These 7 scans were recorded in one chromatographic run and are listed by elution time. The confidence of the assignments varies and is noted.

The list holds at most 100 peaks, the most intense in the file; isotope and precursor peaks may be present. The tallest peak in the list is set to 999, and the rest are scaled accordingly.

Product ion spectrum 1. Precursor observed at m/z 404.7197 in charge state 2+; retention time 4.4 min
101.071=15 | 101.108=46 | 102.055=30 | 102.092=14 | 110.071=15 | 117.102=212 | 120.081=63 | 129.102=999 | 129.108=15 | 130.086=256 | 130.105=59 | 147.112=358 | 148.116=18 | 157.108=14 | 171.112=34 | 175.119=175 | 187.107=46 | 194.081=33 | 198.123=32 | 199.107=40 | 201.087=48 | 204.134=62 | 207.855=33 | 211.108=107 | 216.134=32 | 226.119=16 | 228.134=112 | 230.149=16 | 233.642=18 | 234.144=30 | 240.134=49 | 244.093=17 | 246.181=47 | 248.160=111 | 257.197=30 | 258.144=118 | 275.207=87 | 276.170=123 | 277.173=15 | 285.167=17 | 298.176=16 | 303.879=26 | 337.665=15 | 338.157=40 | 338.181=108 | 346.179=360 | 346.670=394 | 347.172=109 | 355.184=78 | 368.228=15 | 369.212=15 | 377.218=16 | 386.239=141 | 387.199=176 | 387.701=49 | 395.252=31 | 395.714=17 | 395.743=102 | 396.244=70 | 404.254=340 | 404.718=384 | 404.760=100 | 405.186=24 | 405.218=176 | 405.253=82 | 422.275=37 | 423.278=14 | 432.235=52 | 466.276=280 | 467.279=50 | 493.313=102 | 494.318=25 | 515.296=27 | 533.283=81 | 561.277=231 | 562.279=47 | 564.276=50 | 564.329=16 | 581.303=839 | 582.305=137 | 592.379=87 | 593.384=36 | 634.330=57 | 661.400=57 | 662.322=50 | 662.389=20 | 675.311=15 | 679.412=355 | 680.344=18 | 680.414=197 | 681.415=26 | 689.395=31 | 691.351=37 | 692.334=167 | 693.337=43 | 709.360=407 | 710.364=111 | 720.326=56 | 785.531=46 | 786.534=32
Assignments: -
Candidates, best first: no confident match
Several fragments fit a peptide of similar m/z: KSVAFKK, charge 2, m/z 404.26; its peaks: y1 147.112, b2 216.134, y2 275.207, b4 386.239, y3 422.275, y4 493.313, y5 592.379, b6 661.400, y6 679.412

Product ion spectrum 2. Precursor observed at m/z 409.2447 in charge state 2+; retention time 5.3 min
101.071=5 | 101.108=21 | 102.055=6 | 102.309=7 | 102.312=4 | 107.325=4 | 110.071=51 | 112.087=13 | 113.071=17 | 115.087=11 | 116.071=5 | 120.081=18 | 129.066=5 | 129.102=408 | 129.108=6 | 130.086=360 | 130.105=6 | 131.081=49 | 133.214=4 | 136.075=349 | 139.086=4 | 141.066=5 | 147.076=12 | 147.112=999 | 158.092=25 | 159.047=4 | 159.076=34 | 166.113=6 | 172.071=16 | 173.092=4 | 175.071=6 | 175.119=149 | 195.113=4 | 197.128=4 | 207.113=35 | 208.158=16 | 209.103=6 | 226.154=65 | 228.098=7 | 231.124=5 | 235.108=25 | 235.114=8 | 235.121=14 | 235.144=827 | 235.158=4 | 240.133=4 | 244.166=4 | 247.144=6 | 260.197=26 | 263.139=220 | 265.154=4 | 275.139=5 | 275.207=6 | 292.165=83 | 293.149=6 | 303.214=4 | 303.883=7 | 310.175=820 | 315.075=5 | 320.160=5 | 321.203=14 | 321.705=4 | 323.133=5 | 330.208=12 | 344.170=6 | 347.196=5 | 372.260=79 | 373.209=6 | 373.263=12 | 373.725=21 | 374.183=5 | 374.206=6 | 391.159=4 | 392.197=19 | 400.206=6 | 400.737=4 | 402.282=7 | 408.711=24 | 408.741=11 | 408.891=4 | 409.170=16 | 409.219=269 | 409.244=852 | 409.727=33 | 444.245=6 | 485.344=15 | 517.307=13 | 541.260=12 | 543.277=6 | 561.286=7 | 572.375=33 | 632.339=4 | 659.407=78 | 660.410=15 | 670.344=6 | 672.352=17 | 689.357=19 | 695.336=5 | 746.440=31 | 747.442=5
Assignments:
- immonium K, 101.108
- y1-H2O, 129.102
- y1-NH3, 130.086
- y1-H2O 13C, 130.105
- a2, 131.081
- b2-H2O, 141.066
- y1, 147.112
- b2, 159.076
- b3-H2O, 228.098
- y2, 275.207
- y6-H2O^2, 321.203
- y6-H2O^2 13C, 321.705
- y6^2, 330.208
- y3, 372.260
- y3 13C, 373.263
- y7^2, 373.725
- p^2, 409.244
- y4, 485.344
- b6, 543.277
- y5, 572.375
- y6, 659.407
- y6 13C, 660.410
- y7, 746.440
- y7 13C, 747.442
Candidates, best first:
1. ASSSLPKK 85%
Monoisotopic mass: 816.4705 Da; Error: +5.3 ppm; Explained intensity: 47%; Taxon: Homo sapiens

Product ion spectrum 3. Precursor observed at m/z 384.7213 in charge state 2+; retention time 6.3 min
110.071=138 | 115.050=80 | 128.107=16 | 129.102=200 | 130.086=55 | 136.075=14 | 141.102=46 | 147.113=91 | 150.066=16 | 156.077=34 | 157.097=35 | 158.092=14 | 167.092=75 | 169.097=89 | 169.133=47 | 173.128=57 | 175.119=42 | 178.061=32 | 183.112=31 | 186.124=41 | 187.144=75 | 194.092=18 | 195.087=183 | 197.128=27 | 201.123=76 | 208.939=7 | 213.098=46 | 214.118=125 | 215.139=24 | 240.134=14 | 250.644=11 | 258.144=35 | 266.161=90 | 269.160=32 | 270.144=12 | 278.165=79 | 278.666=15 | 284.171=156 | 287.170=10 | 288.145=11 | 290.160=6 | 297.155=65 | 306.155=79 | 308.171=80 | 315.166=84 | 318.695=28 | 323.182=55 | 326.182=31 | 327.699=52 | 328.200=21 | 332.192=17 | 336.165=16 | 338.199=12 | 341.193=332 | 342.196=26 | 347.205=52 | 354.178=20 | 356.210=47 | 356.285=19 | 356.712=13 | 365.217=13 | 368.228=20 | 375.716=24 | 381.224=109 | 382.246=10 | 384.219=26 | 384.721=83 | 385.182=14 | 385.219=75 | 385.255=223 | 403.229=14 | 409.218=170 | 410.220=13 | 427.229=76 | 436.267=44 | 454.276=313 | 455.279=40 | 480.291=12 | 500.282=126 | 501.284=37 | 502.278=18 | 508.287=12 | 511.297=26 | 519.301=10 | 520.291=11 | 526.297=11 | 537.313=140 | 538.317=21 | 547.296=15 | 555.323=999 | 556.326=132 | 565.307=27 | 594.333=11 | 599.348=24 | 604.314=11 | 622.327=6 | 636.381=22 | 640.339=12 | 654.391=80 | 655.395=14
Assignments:
- immonium H, 110.071
- b2, 115.050
- y1-H2O, 129.102
- y1-NH3, 130.086
- y1, 147.113
- GV internal, 157.097
- GH-CO internal, 167.092
- VT-CO internal, 173.128
- VT-H2O internal, 183.112
- a3, 186.124
- TL-CO internal, 187.144
- GH internal, 195.087
- TL-H2O internal, 197.128
- VT internal, 201.123
- b3, 214.118
- TL internal, 215.139
- GVT-H2O internal, 240.134
- GVT internal, 258.144
- y2-H2O, 266.161
- y5-H2O^2, 269.160
- y5^2, 278.165
- y5^2 13C, 278.666
- y2, 284.171
- a4, 287.170
- b4-H2O, 297.155
- LGH internal, 308.171
- b4, 315.166
- y6-H2O^2, 318.695
- y3-H2O, 323.182
- y6^2, 327.699
- y6^2 13C, 328.200
- y3, 341.193
- y3 13C, 342.196
- y7-H2O^2, 347.205
- y7^2, 356.210
- y7^2 13C, 356.712
- p-H2O^2, 375.716
- p^2, 384.721
- p^2 13C, 385.219
- TLGH internal, 409.218
- TLGH internal 13C, 410.220
- y4-H2O, 436.267
- y4, 454.276
- y4 13C, 455.279
- y5-H2O, 537.313
- y5-H2O 13C, 538.317
- y5, 555.323
- y5 13C, 556.326
- a7, 594.333
- b7-H2O, 604.314
- b7, 622.327
- y6-H2O, 636.381
- y6, 654.391
- y6 13C, 655.395
Candidates, best first:
1. GGVTLGHK 99%
Monoisotopic mass: 767.4290 Da; Error: -1.2 ppm; Explained intensity: 76%; Taxon: Homo sapiens

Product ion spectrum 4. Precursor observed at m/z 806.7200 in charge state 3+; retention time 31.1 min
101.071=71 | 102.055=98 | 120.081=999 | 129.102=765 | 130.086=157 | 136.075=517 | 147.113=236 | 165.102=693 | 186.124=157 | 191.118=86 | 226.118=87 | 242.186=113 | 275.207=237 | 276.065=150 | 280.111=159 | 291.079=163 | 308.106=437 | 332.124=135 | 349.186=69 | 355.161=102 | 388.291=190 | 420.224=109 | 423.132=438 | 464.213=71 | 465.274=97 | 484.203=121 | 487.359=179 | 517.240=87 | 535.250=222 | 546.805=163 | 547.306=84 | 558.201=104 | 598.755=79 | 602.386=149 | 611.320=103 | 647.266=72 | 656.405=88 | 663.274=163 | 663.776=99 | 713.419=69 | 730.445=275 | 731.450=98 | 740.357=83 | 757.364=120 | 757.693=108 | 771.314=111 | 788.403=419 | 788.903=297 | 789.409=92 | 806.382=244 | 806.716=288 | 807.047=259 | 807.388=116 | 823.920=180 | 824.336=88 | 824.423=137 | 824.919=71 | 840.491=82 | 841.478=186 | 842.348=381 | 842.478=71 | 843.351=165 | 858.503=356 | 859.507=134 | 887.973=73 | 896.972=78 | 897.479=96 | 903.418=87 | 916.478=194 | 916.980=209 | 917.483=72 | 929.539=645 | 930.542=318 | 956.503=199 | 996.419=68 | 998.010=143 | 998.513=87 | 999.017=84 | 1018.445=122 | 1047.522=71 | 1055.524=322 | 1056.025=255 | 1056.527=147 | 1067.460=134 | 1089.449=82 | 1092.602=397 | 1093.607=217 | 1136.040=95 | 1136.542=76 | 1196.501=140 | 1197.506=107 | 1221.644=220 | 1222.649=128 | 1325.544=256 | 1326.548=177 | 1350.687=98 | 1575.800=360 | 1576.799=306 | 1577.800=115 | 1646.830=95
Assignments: -
Candidates, best first: unidentified

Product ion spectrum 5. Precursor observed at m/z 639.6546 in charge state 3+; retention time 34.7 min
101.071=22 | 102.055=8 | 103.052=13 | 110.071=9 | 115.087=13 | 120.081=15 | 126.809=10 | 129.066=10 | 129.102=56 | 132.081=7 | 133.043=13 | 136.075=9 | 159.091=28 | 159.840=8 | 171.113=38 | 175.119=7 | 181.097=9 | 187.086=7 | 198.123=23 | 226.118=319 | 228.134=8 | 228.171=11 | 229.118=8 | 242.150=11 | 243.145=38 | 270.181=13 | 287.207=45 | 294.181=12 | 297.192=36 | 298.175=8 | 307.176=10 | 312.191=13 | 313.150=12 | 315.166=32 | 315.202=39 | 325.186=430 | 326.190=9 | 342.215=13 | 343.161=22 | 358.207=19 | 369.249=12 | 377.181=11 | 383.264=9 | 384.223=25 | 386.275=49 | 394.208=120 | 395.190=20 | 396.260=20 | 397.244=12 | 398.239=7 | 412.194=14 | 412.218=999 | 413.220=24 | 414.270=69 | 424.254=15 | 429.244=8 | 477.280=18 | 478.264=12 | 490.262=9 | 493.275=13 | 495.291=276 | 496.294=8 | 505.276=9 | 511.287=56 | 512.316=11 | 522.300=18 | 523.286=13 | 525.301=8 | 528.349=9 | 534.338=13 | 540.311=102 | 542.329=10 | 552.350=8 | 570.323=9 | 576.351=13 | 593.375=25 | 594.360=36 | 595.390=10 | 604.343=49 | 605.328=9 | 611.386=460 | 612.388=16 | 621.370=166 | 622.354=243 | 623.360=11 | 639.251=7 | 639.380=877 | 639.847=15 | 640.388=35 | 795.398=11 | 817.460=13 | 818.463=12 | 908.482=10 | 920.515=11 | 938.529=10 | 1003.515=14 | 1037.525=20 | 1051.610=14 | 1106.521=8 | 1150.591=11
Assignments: -
Candidates, best first: no confident match

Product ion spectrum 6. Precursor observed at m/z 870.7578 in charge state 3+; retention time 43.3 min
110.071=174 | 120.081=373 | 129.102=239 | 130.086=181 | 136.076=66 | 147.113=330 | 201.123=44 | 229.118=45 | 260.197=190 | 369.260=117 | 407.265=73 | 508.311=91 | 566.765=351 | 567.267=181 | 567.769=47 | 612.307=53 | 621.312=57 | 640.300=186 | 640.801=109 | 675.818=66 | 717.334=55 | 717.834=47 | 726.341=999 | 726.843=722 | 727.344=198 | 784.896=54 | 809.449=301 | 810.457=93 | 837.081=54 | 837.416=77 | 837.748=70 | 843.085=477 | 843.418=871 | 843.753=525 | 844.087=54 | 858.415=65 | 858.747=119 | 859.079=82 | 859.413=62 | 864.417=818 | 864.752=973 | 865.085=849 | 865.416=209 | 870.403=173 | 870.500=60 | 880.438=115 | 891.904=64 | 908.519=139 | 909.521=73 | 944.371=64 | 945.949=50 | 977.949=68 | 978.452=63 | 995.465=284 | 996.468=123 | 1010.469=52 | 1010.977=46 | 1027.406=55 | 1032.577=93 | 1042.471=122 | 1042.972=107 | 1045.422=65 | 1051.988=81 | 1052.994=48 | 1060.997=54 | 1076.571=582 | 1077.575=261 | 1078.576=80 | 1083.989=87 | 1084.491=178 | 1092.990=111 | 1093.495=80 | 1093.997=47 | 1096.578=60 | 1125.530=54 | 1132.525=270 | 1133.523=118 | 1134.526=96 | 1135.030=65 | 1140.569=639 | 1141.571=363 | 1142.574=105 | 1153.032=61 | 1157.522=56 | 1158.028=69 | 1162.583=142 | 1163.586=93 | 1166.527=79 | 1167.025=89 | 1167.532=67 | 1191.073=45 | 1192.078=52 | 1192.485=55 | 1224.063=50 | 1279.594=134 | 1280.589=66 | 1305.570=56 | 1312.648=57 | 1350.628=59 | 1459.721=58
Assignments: -
Candidates, best first: not identified

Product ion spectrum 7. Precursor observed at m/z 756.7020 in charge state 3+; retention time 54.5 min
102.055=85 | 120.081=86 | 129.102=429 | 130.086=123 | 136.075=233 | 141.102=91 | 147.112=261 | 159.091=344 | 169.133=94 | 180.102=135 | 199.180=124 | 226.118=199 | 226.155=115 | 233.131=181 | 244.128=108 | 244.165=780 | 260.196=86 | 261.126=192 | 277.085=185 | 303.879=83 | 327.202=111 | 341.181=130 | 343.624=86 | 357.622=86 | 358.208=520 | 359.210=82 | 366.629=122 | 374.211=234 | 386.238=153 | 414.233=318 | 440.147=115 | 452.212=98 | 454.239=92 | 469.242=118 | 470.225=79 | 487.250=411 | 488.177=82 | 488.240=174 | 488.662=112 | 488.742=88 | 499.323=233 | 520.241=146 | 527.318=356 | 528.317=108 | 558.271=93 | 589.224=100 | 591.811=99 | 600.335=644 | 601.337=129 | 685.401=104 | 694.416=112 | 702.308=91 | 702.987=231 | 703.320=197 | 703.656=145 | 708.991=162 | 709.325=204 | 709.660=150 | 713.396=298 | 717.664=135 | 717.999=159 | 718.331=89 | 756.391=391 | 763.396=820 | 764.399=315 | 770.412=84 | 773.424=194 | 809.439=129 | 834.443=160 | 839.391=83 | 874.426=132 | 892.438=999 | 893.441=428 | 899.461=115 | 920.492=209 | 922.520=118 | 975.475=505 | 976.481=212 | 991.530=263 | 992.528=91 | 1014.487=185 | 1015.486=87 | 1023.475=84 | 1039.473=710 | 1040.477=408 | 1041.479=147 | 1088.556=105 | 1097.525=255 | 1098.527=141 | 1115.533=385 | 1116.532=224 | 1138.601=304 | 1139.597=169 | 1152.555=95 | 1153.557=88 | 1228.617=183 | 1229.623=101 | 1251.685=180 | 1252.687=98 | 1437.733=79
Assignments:
- immonium E, 102.055
- y1-H2O, 129.102
- y1-NH3, 130.086
- immonium Y, 136.075
- y1, 147.112
- immonium W, 159.091
- b2-NH3, 226.118
- y2-H2O, 226.155
- y4^2, 244.128
- y2, 244.165
- y3-NH3, 341.181
- y3, 358.208
- y3 13C, 359.210
- M(ox)EY internal, 440.147
- y4-H2O, 469.242
- y4-NH3, 470.225
- y4, 487.250
- y8-CH4SO^2, 488.240
- y8-CH4SO^2 13C, 488.742
- y8^2, 520.241
- y5, 600.335
- y5 13C, 601.337
- y6, 763.396
- y6 13C, 764.399
- y7-H2O, 874.426
- y7, 892.438
- y7 13C, 893.441
- y8-CH4SO, 975.475
- y8-CH4SO 13C, 976.481
- y8, 1039.473
- y8 13C, 1040.477
- y8 13C2, 1041.479
- y9-CH4SO, 1088.556
- y9, 1152.555
- y9 13C, 1153.557
Candidates, best first:
1. NKGITWGEETLM(ox)EYLENPK 99%
Monoisotopic mass: 2267.0780 Da; Error: +2.7 ppm; Explained intensity: 50%; Taxon: Bos taurus

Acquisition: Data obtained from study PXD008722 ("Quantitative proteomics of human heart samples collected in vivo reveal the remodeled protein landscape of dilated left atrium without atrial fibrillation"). The biological material was derived from Homo sapiens. Conditions of this sample: material: right atrium biopsy; clinical group: mitral valve regurgitation; fraction: 8. The digestion used trypsin. Recorded with HCD fragmentation (instrument: Q Exactive).